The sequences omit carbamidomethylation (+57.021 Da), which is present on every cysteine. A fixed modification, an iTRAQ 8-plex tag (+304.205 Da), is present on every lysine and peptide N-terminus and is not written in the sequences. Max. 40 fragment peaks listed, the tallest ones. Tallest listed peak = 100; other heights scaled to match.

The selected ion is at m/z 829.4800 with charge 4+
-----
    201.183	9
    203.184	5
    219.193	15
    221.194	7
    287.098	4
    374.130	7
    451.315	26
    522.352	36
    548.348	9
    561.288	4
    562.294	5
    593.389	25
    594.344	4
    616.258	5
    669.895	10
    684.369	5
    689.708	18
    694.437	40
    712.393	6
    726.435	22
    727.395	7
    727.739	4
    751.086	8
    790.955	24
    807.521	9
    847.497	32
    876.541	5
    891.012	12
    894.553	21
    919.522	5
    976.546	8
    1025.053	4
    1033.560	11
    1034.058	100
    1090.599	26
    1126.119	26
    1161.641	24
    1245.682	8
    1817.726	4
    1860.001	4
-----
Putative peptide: TASVKDQIELSGNDIAAVSLTAAK - firm
Mods: only the fixed ones
Elemental formula: C123[13C]21H248N37[15N]3O47
Calculated monoisotopic mass: 3313.8861 Da
Precursor error: +1.4 ppm
Bond coverage: 18 of 23
Neutral mass: 3313.891 Da
Residues the ladder does not order: T1-K5, D6-Q7
Peak annotations:
- y1+, 451.315
- y2+, 522.352
- y3+, 593.389
- y4+, 694.437
- y5+, 807.521
- y6+, 894.553
- b5++, 548.348
- b7++, 669.895
- b8++, 726.435
- b9++, 790.955
- b10++, 847.497
- b11++, 891.012
- b12++, 919.522
- b13++, 976.546
- b14++, 1034.058
- b15++, 1090.599
- b16++, 1126.119
- b17++, 1161.641
- y6-H2O+, 876.541
- b14-H2O++, 1025.053
- b19-H2O++, 1245.682
- internal-GND, 287.098
- internal-SGND, 374.130

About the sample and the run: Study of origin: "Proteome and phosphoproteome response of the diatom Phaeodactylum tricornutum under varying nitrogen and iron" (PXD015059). Biological source: Phaeodactylum tricornutum. Recorded for this sample: material: cells; fraction: fraction 3. The mass spectrometer used for acquisition was LTQ Orbitrap Velos.